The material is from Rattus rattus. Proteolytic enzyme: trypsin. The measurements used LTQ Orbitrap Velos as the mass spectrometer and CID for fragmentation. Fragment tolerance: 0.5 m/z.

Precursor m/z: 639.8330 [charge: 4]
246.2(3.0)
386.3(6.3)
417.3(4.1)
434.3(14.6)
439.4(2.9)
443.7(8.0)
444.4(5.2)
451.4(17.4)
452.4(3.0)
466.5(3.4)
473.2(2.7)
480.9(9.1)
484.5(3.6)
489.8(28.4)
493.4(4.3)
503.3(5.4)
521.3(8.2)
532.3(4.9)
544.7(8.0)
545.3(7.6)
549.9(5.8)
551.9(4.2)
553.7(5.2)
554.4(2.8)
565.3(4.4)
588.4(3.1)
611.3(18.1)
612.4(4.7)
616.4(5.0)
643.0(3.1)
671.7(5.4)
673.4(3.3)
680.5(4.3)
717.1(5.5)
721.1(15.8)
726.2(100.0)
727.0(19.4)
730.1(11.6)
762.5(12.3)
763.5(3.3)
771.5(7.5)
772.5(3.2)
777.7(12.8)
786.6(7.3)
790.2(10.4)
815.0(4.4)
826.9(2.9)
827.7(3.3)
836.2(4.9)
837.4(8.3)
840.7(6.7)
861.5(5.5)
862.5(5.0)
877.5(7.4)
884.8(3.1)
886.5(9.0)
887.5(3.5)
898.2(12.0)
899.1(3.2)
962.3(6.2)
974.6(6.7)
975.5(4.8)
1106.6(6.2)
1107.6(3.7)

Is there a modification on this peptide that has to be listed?
Yes: an iTRAQ 8-plex tag on the N-terminus, carbamidomethylation on C15, carbamidomethylation on C16 and an iTRAQ 8-plex tag on K17.

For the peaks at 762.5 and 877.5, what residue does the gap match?
Gap 115.0: aspartate (D), residue mass 115.0.

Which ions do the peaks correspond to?
b1 = 434.3 | y1 = 451.4 | y1 isotope = 452.4 | b6^2 = 489.8 | b2-H2O = 503.3 | b2 = 521.3 | y2 = 611.3 | y2 isotope = 612.4 | b3-H2O = 616.4 | b10^2 = 680.5 | b11-H2O^2 = 721.1 | y10^2 = 726.2 | b11^2 = 730.1 | b4 = 762.5 | b4 isotope = 763.5 | y3 = 771.5 | y3 isotope = 772.5 | b12-H2O^2 = 777.7 | b12^2 = 786.6 | y11^2 = 790.2 | b5 = 877.5 | y4 = 886.5 | y4 isotope = 887.5 | y13^2 = 898.2 | b7 = 1106.6 | b7 isotope = 1107.6

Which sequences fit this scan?
[iTRAQ8plex]-ESLQDTQPVGVLVDC[Carbamidomethyl]C[Carbamidomethyl]K[iTRAQ8plex] - secure

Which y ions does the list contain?
y1, y2, y3, y4, y10, y11 and y13.

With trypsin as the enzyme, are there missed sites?
No site was missed.